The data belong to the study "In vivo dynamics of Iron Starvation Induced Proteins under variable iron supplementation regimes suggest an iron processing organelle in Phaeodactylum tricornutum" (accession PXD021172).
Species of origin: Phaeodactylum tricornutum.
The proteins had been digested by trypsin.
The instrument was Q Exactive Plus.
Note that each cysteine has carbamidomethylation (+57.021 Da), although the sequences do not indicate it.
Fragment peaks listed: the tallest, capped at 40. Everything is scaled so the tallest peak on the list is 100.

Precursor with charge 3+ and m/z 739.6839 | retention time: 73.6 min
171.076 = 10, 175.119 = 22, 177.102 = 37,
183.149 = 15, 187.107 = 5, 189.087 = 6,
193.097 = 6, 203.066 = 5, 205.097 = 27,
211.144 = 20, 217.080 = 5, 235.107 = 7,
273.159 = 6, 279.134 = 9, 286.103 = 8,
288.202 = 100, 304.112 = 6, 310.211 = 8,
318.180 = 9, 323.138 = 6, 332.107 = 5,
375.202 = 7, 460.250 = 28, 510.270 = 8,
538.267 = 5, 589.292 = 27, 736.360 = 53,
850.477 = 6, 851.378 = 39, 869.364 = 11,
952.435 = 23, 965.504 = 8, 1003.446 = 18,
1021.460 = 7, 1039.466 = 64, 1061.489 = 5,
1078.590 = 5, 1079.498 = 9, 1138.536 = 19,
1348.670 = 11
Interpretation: GFLGYSDEPLVSTDFEGDLR
Estimated confidence: firm, 99%
Chemical formula: C99H145N23O35
Precursor error: +1.1 ppm
Explained intensity: 84%
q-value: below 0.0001
Protein match: Glyceraldehyde-3-phosphate dehydrogenase (GapC1, Q9M7R4)
Location: 311-330
Organism: Phaeodactylum tricornutum
Observed mass: 2216.030 Da
Order not fixed by the main ion series: G1-F2, S6-E8, P9-L10, T13-D14, G17-D18
Peak assignments:
171.076 = 10 = internal-ST-H2O, 175.119 = 22 = y1, 177.102 = 37 = a2,
183.149 = 15 = internal-PL-CO, 187.107 = 5 = internal-VS, 189.087 = 6 = internal-ST,
193.097 = 6 = ?, 203.066 = 5 = internal-SD, 205.097 = 27 = b2,
211.144 = 20 = internal-PL, 217.080 = 5 = internal-TD, 235.107 = 7 = ?,
273.159 = 6 = ?, 279.134 = 9 = ?, 286.103 = 8 = internal-STD-H2O,
288.202 = 100 = y2, 304.112 = 6 = internal-STD, 310.211 = 8 = internal-PLV,
318.180 = 9 = b3, 323.138 = 6 = ?, 332.107 = 5 = internal-SDE,
375.202 = 7 = b4, 460.250 = 28 = y4, 510.270 = 8 = a5,
538.267 = 5 = b5, 589.292 = 27 = y5, 736.360 = 53 = y6,
850.477 = 6 = ?, 851.378 = 39 = ?, 869.364 = 11 = b8,
952.435 = 23 = y8, 965.504 = 8 = ?, 1003.446 = 18 = ?,
1021.460 = 7 = y9-H2O, 1039.466 = 64 = y9, 1061.489 = 5 = b10-H2O,
1078.590 = 5 = ?, 1079.498 = 9 = b10, 1138.536 = 19 = y10,
1348.670 = 11 = y12